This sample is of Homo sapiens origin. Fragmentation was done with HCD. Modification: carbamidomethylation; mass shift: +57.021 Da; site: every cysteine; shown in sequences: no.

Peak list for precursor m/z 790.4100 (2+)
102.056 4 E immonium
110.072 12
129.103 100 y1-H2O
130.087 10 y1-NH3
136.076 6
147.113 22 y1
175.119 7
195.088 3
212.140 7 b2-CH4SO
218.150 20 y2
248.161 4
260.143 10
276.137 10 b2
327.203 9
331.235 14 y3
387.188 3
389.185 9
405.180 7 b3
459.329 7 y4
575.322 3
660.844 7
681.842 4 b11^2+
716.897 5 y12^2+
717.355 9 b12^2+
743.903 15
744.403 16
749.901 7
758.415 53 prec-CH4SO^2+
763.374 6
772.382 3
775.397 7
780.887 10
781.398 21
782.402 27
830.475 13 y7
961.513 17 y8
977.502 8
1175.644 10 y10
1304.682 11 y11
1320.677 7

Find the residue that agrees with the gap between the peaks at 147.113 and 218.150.
gap=71.037; residue=alanine (A); residue mass=71.037

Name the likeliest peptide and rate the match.
M[Oxidation]KETIMNQEKLAK (confidence 99%)